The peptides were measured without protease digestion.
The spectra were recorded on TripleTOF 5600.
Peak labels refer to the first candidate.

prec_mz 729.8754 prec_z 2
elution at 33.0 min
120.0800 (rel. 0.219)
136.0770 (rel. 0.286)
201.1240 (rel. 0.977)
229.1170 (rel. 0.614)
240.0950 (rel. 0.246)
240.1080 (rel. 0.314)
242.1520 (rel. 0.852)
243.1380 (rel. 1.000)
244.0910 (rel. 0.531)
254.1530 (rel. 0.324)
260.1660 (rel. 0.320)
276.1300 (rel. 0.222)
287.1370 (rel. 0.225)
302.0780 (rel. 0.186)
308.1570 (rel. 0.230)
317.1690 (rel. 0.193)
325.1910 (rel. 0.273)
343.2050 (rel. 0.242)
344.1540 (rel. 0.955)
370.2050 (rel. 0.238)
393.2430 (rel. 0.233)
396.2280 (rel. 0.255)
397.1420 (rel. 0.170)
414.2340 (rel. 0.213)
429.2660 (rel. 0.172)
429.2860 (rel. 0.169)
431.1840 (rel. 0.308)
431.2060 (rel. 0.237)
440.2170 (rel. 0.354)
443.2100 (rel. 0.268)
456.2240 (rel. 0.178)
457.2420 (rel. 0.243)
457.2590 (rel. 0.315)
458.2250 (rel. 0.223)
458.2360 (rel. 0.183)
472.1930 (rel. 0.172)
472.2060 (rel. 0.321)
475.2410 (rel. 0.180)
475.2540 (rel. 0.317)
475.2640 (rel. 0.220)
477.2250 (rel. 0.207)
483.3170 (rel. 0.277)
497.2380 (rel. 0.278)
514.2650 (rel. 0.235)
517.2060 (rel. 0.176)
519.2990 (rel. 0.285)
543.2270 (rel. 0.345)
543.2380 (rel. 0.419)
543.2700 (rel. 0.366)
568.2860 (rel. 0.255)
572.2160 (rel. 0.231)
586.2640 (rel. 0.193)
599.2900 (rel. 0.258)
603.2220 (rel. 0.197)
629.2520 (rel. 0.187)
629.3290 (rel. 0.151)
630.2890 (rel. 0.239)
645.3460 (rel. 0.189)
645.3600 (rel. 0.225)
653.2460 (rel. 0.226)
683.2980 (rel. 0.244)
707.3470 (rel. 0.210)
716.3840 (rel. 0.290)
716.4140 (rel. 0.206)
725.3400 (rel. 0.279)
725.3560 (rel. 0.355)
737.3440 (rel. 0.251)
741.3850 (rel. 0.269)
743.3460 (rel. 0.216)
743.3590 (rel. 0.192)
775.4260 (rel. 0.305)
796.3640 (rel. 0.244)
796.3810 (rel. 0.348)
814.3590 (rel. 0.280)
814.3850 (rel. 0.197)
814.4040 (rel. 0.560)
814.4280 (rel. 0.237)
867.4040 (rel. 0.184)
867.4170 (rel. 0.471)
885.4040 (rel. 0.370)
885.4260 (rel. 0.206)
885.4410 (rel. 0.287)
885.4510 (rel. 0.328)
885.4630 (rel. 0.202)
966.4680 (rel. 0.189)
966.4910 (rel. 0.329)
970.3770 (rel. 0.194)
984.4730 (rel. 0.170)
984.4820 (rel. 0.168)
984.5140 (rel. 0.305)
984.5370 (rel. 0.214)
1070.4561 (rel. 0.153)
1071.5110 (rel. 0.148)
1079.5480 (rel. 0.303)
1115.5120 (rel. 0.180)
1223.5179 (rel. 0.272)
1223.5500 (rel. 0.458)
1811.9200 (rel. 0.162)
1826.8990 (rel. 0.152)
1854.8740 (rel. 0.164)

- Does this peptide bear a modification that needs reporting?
  No reportable modification.

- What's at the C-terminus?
  Leucine or isoleucine (L/I).

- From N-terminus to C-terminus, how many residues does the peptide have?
  It has 14 residues.

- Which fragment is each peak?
  y4+ at 475.2540 | y6+ at 645.3600 | y7+ at 716.3840 | b2+ at 229.1170 | b4+ at 472.2060 | b5+ at 543.2380 | b7+ at 743.3590 | b8+ at 814.3850 | b9+ at 885.4260 | b10+ at 984.5140 | b11+ at 1071.5110 | y2-NH3+ at 243.1380 | y3-H2O+ at 370.2050 | y4-H2O+ at 457.2420 | y4-NH3+ at 458.2250 | b7-H2O+ at 725.3400 | b8-H2O+ at 796.3810 | b9-H2O+ at 867.4170 | b10-H2O+ at 966.4910 | a2+ at 201.1240 | internal SQQ at 344.1540

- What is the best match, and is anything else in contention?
  - DLDQASLAAVSQQL 99%